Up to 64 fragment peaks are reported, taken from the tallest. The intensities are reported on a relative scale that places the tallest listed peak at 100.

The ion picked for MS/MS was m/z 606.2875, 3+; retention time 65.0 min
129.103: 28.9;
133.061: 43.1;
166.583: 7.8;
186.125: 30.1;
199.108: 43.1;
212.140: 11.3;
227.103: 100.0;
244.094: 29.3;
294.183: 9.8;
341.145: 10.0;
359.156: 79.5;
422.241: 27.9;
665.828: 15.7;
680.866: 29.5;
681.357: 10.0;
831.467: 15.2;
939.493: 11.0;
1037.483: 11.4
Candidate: KNS[Phospho]IKEQEPPVQPEN (prob. 0.90)
Modified residues: phosphorylation on S3; Monoisotopic mass: 1815.8404 Da; Precursor error: +0.1 ppm; Share of listed intensity explained: 80%; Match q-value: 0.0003; From protein: SNAPIN protein homolog (snpn-1, O44445); Protein positions: 108-122
Interpreted peaks:
129.103: 28.9 (?);
133.061: 43.1 (y(1));
166.583: 7.8 (?);
186.125: 30.1 (?);
199.108: 43.1 (internal EP-CO);
212.140: 11.3 (?);
227.103: 100.0 (internal EP);
244.094: 29.3 (y(2)-H2O);
294.183: 9.8 (internal PPV);
341.145: 10.0 (y(3)-H2O);
359.156: 79.5 (y(3));
422.241: 27.9 (internal PPVQ);
665.828: 15.7 (b(11)²⁺);
680.866: 29.5 (b(12)-H3PO4²⁺);
681.357: 10.0 (?);
831.467: 15.2 (?);
939.493: 11.0 (b(8)-H3PO4);
1037.483: 11.4 (b(8))

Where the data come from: The material is from Caenorhabditis elegans. The sample: material: whole animals, neuronal proteins labelled by TurboID; genotype: pan-neuronal pkc-1(A160E) gain of function; pan-neuronal TurboID; time: young adult; extract: streptavidin-enriched proteins, phosphopeptides. The digesting enzyme was trypsin. Instrument: Q Exactive HF, HCD.